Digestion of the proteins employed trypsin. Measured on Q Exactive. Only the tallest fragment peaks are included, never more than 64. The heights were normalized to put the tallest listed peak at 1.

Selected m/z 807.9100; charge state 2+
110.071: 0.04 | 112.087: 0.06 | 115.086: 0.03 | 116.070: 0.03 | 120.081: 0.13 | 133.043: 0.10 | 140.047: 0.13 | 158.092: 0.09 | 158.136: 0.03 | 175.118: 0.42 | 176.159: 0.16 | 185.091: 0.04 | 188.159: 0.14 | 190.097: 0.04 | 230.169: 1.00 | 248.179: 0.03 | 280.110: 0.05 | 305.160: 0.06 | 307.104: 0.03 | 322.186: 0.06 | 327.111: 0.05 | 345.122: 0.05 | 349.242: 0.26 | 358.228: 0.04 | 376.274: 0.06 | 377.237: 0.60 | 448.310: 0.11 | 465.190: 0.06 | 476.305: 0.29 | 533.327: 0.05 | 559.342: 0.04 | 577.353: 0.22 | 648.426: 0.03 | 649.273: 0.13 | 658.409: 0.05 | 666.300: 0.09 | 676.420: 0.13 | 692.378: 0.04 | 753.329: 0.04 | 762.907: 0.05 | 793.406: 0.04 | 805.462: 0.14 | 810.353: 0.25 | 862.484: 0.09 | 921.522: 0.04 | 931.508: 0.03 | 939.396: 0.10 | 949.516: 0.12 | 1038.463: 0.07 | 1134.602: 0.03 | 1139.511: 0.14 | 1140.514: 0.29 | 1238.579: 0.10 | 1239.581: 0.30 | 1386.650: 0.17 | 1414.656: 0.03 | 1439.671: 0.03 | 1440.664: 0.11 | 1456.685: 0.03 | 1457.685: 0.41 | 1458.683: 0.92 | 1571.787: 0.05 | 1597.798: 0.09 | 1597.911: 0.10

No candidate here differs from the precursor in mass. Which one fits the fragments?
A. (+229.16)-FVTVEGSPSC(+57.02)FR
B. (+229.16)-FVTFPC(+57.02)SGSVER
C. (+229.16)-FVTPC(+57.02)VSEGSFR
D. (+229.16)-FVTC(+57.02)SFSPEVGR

(+229.16)-FVTVEGSPSC(+57.02)FR, option A. Matched b and y ions by option: 16 for A, 7 for B, 8 for C and 7 for D.

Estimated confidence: 0.99
Fragment matches:
m/z 230.169: tag ion
m/z 377.237: b1
m/z 175.118: y1
m/z 476.305: b2
m/z 349.242: a1
m/z 810.353: y7
m/z 577.353: b3
m/z 1139.511: y10
m/z 805.462: b5
m/z 649.273: y5-NH3
m/z 676.420: b4
m/z 120.081: imm F
m/z 949.516: b7
m/z 448.310: a2
m/z 939.396: y8
m/z 1238.579: y11
m/z 133.043: imm C(cam)
m/z 158.092: y1-NH3
m/z 666.300: y5
m/z 862.484: b6
m/z 1038.463: y9
m/z 322.186: y2
m/z 305.160: y2-NH3
m/z 465.190: y3-NH3
m/z 112.087: imm R-NH3
m/z 345.122: internal PSC(+57.02)
m/z 327.111: internal PSC(+57.02)-H2O
m/z 658.409: b4-H2O
m/z 559.342: b3-H2O
m/z 921.522: a7
m/z 185.091: internal SP
m/z 753.329: y6
m/z 648.426: a4
m/z 931.508: b7-H2O